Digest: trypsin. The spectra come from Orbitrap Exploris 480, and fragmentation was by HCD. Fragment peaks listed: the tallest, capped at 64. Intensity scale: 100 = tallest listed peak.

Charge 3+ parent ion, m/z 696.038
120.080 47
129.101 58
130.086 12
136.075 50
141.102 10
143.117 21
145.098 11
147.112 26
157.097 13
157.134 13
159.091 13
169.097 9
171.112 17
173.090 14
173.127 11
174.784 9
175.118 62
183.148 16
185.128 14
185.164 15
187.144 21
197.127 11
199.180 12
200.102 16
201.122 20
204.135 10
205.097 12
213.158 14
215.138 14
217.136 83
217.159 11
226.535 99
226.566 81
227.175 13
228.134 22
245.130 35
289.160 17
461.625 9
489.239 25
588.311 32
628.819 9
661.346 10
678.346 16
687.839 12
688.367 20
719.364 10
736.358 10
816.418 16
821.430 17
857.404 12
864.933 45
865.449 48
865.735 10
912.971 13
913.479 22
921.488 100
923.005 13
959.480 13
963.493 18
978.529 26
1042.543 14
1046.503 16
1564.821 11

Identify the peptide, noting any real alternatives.
MLISQRPTLTEEVVAENR
Posterior probability: 99%

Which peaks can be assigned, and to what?
175.12 is y1 | 289.16 is y2 | 489.24 is y4 | 588.31 is y5 | 816.42 is y7 | 1046.50 is y9 | 821.43 is y14++ | 864.93 is y15++ | 921.49 is y16++ | 245.13 is b2 | 912.97 is y16-NH3++ | 217.14 is a2 | 913.48 is y16-NH3++ iso1

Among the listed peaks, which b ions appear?
b2.

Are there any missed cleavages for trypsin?
Missed cleavages: none.

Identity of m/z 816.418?
m/z 816.418, ion y7, the last 7 residues (EVVAENR), charge 1+.

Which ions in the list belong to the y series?
y1, y2, y4, y5, y7, y9, y14, y15 and y16.